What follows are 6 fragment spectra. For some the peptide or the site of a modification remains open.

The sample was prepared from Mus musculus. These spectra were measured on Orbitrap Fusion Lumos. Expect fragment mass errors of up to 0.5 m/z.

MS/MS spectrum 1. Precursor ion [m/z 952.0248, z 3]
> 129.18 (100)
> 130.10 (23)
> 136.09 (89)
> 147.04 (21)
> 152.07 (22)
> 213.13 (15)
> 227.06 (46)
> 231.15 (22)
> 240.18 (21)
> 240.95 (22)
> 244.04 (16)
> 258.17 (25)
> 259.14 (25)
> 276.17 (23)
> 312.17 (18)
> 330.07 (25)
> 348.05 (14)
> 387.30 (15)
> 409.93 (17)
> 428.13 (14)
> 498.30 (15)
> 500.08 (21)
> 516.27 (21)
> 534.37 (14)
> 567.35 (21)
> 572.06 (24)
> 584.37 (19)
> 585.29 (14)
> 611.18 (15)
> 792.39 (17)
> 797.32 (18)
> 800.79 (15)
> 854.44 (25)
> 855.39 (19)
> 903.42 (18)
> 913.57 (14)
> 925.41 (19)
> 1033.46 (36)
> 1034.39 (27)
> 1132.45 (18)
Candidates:
#1 EEKES(ph)DDKPEIEDVGS(ph)DEEEEEK (high, 99%)
Matched peaks:
ion	m/z
y1	147.04
y2	276.17
y4	534.37
y6	792.39
b3	387.30
b4	516.27
y1-18	129.18
y2-18	258.17
y9-98	1033.46
y10-98	1132.45
b16-98^2+	925.41
a2	231.15
y9-98 13C	1034.39

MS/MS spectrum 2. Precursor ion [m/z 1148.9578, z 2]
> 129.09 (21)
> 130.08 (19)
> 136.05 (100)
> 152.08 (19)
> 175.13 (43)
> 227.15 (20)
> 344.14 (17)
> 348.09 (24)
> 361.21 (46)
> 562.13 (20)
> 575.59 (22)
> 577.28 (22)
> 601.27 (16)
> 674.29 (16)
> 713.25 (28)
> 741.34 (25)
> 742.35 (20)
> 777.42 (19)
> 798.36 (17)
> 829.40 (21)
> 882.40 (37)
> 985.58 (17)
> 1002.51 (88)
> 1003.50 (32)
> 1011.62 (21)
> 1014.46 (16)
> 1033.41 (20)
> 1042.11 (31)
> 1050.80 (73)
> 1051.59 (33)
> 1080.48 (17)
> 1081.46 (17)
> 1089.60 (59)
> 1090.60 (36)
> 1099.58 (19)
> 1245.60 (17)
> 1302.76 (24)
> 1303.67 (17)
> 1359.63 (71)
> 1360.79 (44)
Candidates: no confident match

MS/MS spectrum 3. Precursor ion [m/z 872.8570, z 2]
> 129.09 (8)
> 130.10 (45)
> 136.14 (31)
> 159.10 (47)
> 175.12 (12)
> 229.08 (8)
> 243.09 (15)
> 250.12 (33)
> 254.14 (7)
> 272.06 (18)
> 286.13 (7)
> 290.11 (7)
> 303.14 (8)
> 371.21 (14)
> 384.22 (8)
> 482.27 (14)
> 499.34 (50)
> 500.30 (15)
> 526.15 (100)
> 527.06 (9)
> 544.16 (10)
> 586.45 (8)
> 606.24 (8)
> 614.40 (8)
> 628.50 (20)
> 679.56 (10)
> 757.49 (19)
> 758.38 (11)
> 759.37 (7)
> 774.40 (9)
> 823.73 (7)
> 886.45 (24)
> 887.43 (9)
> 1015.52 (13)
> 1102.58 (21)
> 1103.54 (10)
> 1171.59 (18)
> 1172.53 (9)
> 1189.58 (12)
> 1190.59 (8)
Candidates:
#1 SSDWS(ph)SEEEEPVRK (medium, 75%)
#2 SS(ph)DWSSEEEEPVRK (very low, 10%)
#3 SSDWSS(ph)EEEEPVRK (very low, 5%)
#4 S(ph)SDWSSEEEEPVRK (very low, 5%)
Matched peaks (first sequence):
ion	m/z
y2	303.14
y4	499.34
y5	628.50
y6	757.49
y7	886.45
y8	1015.52
y9	1102.58
b2	175.12
b3	290.11
y1-18	129.09
y1-17	130.10
y2-17	286.13
y3-18	384.22
y4-17	482.27
y10-98	1171.59
y10-98^2+	586.45
y11-98^2+	679.56
b3-18	272.06
imm W	159.10
y4 13C	500.30
y6 13C	758.38
y7 13C	887.43
y9 13C	1103.54
y10-98 13C	1172.53

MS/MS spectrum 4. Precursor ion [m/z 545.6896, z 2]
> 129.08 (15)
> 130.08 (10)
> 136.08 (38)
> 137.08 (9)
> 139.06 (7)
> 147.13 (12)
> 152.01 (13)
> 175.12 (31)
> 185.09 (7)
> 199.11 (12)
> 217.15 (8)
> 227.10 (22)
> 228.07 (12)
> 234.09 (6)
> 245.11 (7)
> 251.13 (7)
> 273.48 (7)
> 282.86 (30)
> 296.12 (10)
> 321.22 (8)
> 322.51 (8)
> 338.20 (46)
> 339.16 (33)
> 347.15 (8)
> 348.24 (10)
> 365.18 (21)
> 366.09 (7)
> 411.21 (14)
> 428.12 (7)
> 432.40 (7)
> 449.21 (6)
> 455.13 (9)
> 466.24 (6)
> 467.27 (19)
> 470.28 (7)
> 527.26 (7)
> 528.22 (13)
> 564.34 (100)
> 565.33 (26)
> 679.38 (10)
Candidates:
#1 EDS(ph)DPEYR (high, 99%)
Matched peaks:
ion	m/z
y1	175.12
y2	338.20
y3	467.27
y4	564.34
y4^2+	282.86
y5	679.38
b2	245.11
b4	527.26
y2-17	321.22
y3-18	449.21
y7-98^2+	432.40
b2-18	227.10
a2	217.15
imm Y	136.08
y4 13C	565.33

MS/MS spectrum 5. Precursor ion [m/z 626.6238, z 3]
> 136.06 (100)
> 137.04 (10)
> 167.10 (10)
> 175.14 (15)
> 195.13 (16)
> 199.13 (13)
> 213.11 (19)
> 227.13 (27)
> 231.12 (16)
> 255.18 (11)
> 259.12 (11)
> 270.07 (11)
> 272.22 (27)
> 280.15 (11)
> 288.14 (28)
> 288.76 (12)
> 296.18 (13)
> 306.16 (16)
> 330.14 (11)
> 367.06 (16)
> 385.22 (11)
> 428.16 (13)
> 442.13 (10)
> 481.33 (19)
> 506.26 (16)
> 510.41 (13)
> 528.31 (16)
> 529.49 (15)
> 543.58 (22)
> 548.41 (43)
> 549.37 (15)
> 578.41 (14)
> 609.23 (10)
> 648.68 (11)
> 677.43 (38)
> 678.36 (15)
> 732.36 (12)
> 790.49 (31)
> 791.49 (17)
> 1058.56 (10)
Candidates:
#1 EEPEPLS(ph)PELEYIPR (high, 99%)
Matched peaks:
ion	m/z
y1	175.14
y2	272.22
y3	385.22
y4	548.41
y5	677.43
y6	790.49
b2	259.12
y2-17	255.18
y9-98^2+	543.58
a2	231.12
y11-98^2+ or y10^2+	648.68
imm Y	136.06
y4 13C	549.37
y5 13C	678.36
y6 13C	791.49

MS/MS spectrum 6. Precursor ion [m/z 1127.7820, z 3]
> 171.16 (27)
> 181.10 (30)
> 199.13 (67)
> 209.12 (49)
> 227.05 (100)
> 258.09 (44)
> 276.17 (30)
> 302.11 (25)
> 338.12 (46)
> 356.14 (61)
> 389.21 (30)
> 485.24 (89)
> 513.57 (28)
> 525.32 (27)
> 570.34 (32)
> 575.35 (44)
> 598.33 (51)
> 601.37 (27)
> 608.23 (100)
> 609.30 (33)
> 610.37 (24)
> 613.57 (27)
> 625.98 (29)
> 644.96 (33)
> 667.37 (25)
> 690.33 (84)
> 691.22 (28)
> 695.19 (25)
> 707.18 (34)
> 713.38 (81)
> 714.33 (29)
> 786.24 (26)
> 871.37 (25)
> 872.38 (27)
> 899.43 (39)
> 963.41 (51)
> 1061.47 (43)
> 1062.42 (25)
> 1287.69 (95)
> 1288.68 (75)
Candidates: not identified